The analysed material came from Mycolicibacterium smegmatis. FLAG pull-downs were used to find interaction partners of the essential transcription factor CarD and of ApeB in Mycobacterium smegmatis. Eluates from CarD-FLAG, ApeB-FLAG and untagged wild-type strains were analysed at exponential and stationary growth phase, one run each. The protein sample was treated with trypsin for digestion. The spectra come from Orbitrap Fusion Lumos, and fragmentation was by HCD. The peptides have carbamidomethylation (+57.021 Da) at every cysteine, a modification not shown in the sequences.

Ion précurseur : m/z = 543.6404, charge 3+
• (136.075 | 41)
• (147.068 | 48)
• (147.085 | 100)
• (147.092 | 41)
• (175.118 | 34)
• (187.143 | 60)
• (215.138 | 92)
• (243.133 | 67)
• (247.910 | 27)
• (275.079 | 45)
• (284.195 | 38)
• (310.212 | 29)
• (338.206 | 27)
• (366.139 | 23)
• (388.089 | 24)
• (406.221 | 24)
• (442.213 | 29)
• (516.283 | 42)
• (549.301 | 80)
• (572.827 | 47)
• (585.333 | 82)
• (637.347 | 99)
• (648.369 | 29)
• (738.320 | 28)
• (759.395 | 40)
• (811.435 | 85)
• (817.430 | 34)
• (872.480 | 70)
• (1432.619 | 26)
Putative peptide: ELIEITLVKNPGM(ox)R
Probability: 0.90
Chemical formula: C71H125N19O22S | Calculated monoisotopic mass: 1627.8967 Da | Explained intensity: 31% | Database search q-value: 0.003
Ions assigned:
• (136.075 | 41) "?"
• (147.068 | 48) "?"
• (147.085 | 100) "?"
• (147.092 | 41) "?"
• (175.118 | 34) "y1"
• (187.143 | 60) "?"
• (215.138 | 92) "a2"
• (243.133 | 67) "b2"
• (247.910 | 27) "?"
• (275.079 | 45) "?"
• (284.195 | 38) "?"
• (310.212 | 29) "?"
• (338.206 | 27) "b3-18"
• (366.139 | 23) "?"
• (388.089 | 24) "?"
• (406.221 | 24) "?"
• (442.213 | 29) "?"
• (516.283 | 42) "y9^2"
• (549.301 | 80) "?"
• (572.827 | 47) "y10^2"
• (585.333 | 82) "?"
• (637.347 | 99) "y11^2"
• (648.369 | 29) "?"
• (738.320 | 28) "?"
• (759.395 | 40) "?"
• (811.435 | 85) "?"
• (817.430 | 34) "y7"
• (872.480 | 70) "?"
• (1432.619 | 26) "?"